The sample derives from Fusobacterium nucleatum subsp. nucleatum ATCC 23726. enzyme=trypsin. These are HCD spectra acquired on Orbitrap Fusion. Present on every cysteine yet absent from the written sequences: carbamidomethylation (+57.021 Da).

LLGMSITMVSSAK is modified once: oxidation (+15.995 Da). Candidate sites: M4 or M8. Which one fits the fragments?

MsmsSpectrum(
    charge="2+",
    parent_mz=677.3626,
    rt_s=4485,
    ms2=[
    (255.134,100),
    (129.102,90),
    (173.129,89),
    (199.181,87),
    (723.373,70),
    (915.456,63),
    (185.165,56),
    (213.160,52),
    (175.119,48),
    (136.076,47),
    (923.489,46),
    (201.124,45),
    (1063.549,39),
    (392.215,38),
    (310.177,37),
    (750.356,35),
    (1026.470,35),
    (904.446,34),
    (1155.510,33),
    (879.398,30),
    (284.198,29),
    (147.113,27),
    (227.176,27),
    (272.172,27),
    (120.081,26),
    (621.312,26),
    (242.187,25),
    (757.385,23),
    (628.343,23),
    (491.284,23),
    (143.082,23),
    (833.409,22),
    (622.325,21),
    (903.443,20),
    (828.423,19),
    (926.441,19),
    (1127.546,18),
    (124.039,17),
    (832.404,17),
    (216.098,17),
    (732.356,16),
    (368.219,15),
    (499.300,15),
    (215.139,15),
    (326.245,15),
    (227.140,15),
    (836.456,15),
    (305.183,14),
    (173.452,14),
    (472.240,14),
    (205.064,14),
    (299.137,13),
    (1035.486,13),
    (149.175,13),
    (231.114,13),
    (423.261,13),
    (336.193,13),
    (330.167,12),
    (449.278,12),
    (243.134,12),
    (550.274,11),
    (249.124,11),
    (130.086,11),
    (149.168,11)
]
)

The site is M4: LLGM[+15.9949]SITMVSSAK. Compatible with y6 at 622.325, y7 at 723.373 and y9 at 923.489: M4. Not compatible: M8.

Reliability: 99%
Fragment matches: 147.113 y1, 305.183 y3, 392.215 y4, 491.284 y5, 622.325 y6, 723.373 y7, 836.456 y8, 923.489 y9, 1127.546 y11, 227.176 b2, 284.198 b3, 129.102 y1-H2O, 130.086 y1-NH3, 201.124 y2-NH3, 1063.549 y11-CH4SO, 199.181 a2
Likely interfering peptide: SIEFEEANNFR, 2+, precursor 678.32. Ions: 175.119 y1, 330.167 b3, 550.274 y4, 621.312 y5, 750.356 y6, 879.398 y7, 1026.470 y8, 1155.510 y9